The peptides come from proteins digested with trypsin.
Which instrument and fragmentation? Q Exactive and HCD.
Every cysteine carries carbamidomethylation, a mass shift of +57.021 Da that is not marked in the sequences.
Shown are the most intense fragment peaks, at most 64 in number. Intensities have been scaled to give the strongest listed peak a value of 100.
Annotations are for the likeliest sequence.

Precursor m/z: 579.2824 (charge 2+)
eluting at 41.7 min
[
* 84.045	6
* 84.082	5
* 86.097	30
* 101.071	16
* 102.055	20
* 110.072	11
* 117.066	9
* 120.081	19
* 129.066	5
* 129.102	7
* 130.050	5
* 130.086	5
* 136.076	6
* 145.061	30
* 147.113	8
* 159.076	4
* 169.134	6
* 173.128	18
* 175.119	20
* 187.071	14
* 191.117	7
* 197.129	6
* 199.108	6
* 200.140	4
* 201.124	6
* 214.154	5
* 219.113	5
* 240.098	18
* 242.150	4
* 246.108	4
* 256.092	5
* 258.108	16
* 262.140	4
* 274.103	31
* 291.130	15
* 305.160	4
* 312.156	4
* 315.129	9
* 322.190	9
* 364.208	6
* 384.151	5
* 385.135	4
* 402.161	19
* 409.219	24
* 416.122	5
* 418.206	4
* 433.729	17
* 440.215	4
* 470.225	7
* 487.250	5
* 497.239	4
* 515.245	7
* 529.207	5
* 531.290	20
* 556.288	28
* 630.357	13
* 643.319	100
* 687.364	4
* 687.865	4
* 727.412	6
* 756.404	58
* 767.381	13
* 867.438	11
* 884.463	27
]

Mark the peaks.
175.119 -> y1, 322.190 -> y2, 409.219 -> y3, 556.288 -> y4, 643.319 -> y5, 756.404 -> y6, 884.463 -> y7, 145.061 -> b2, 274.103 -> b3, 402.161 -> b4, 515.245 -> b5, 305.160 -> y2-NH3, 867.438 -> y7-NH3, 433.729 -> y7-H2O^2, 256.092 -> b3-H2O, 384.151 -> b4-H2O, 385.135 -> b4-NH3, 497.239 -> b5-H2O, 117.066 -> a2, 246.108 -> a3, 487.250 -> a5, 159.076 -> internal-GE-CO, 173.128 -> internal-LS-CO, 187.071 -> internal-GE, 201.124 -> internal-LS, 214.154 -> internal-QL-CO, 240.098 -> internal-EQ-H2O, 242.150 -> internal-QL, 258.108 -> internal-EQ, 315.129 -> internal-GEQ, 84.045 -> Imm-E-H2O, 86.097 -> Imm-L/I, 101.071 -> Imm-Q, 102.055 -> Imm-E, 120.081 -> Imm-F

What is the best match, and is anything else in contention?
1) SGEQLSFSFR [near certain, 99%]

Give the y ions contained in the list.
y1, y2, y3, y4, y5, y6 and y7.

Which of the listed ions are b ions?
b2, b3, b4 and b5.

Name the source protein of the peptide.
Ankyrin-2 (PSYICH_LOCUS9290, A0A9P0CU19), residues 1322 to 1331.

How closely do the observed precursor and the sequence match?
A theoretical m/z of 579.2829 puts the error at -0.9 ppm.